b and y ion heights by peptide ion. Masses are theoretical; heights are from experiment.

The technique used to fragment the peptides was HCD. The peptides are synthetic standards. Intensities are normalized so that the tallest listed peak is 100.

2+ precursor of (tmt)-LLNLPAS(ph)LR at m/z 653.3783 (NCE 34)
175.119	66 [y1],
288.203	69 [y2],
343.254	75 [b1],
456.338	43 [b2],
570.381	83 [b3],
623.291	3 [y5],
683.465	100 [b4],
851.555	10 [b6]

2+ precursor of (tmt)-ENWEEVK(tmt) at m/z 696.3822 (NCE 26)
359.213	78 [b1],
376.276	100 [y1],
473.256	49 [b2],
475.344	71 [y2],
604.387	45 [y3],
659.335	27 [b3],
733.429	35 [y4],
788.378	38 [b4],
917.420	83 [b5],
919.509	42 [y5],
1016.489	73 [b6],
1033.552	87 [y6]

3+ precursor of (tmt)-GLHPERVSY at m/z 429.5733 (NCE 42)
182.081	10 [y1],
269.171	1 [b3^2+],
287.192	100 [b1],
368.182	3 [y3],
382.219	1 [b5^2+],
400.276	77 [b2],
524.283	10 [y4],
537.335	13 [b3],
653.325	18 [y5],
750.378	22 [y6]

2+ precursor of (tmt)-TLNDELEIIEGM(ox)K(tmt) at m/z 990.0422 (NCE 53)
331.218	100 [b1],
376.276	22 [y1],
444.302	28 [b2],
558.345	19 [b3],
673.372	75 [b4],
802.414	38 [b5],
915.498	11 [b6],
1044.541	10 [b7]

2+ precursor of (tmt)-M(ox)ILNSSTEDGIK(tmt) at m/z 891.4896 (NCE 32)
376.276	14 [y1],
377.206	6 [b1],
489.360	1 [y2],
490.290	4 [b2],
546.381	31 [y3],
603.374	3 [b3],
661.408	4 [y4],
717.417	2 [b4],
790.451	3 [y5],
804.449	1 [b5],
891.481	100 [b6],
978.531	4 [y7],
992.528	1 [b7],
1065.562	5 [y8],
1121.571	1 [b8],
1179.605	7 [y9],
1236.598	5 [b9],
1292.690	6 [y10],
1405.774	4 [y11]